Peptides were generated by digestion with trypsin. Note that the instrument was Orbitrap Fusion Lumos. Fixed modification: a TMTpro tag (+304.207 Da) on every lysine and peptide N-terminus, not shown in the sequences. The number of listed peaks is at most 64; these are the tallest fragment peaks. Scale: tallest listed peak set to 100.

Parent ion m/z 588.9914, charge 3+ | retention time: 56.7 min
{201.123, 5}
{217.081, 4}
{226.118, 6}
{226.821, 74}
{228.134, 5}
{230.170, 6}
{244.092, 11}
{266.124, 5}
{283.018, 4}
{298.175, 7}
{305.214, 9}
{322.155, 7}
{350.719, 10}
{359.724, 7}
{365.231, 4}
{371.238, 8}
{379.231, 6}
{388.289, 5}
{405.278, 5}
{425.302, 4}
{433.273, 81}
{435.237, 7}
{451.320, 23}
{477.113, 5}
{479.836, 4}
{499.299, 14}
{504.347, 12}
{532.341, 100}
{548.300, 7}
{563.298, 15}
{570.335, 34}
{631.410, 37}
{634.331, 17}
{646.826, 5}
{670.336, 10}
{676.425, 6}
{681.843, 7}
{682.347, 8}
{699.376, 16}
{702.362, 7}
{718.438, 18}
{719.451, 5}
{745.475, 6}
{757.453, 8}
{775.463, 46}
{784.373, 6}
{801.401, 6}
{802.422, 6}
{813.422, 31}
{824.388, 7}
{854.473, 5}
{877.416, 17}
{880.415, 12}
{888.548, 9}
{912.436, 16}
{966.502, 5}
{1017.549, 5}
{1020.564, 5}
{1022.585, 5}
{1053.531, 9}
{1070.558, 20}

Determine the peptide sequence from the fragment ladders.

Neutral precursor mass: 1763.952 Da, from m/z 588.9914 at charge 3+.

y series read C-terminus first; origin at water plus a proton (19.018):
y2 322.155: +303.137 = maybe M(+15.99) + R; order not shown
y3 435.237: +113.082 = L/I
y4 563.298: +128.061 = Q
y5 634.331: +71.033 = A
y7 877.416: +243.085 = maybe D + Q, or E + N, or G + W; order not shown
Step from the final y ion to the whole peptide (MH+): 887.54 = an unread stretch

b series read N-terminus first; origin at a proton (1.007):
b1 433.273: +432.266 = Q with the terminal +304.21
b2 532.341: +99.068 = V
b3 631.410: +99.069 = V
b4 718.438: +87.028 = S
b5 775.463: +57.025 = G
b6 888.548: +113.085 = L/I

Reading, N- to C-terminus: QVVSGL<243.085>AQL<303.137> (unresolved stretches are given as masses). I and L are not distinguished.

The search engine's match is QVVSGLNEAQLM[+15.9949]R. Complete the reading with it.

NE weighs 243.086, for the gap of 243.085.
M[+15.9949]R weighs 303.137, for the gap of 303.137.
Peptide mass: 1763.952 Da (calculated).

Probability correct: 99%
Peak labels:
  322.155 y2
  435.237 y3
  563.298 y4
  634.331 y5
  877.416 y7
  433.273 b1
  532.341 b2
  631.410 b3
  718.438 b4
  775.463 b5
  888.548 b6
  371.238 y3-CH4SO
  499.299 y4-CH4SO
  570.335 y5-CH4SO
  699.376 y6-CH4SO
  813.422 y7-CH4SO
  1070.558 y10-CH4SO
  757.453 b5-H2O
  405.278 a1
  504.347 a2
  228.134 int. LN
  244.092 int. NE
  305.214 tag ion